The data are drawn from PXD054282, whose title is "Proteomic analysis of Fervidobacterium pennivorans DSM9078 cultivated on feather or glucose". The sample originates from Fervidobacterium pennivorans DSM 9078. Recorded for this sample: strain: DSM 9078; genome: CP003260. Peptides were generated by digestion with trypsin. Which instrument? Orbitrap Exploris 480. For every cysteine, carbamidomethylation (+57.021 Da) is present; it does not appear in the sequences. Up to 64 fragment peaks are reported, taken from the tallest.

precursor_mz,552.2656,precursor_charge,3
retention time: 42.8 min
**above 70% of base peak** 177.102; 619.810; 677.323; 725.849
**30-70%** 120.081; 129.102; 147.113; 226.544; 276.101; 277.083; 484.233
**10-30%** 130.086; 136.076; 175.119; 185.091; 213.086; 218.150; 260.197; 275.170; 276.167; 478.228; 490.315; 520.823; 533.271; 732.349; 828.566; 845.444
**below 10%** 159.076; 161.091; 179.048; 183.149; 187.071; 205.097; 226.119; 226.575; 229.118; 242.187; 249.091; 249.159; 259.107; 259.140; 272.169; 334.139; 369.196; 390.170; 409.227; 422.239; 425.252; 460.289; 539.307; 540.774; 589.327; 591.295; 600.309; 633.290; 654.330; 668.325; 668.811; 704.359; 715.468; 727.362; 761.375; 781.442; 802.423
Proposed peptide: GFPDGTYRGDEAITR - 99%
Molecular formula: C71H107N21O25
Calculated mass: 1653.7747 Da
Mass error: +0.2 ppm
Intensity explained: 51%
Bond coverage: 11 of 14
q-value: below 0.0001
Protein: S-layer protein (Ferpe_1923, H9UEM9)
Protein positions: 45-59
Residues whose order the peaks leave open: G1-F2, Y7-R8, A12-I13
Fragment annotation: imm(F) 120.081; imm(Y) 136.076; int(GT) 159.076; y1 175.119; a2 177.102; int(PD-CO) 185.091; b2 205.097; int(PD) 213.086; y2-NH3 259.140; y2 276.167; y4 460.289; y13 3+ 484.233; y9 2+ 540.774; y5 589.327; y10 2+ 591.295; y11 2+ 619.810; y12-H2O 2+ 668.325; y12-NH3 2+ 668.811; y12 2+ 677.323; y6 704.359; y13 2+ 725.849; y7 761.375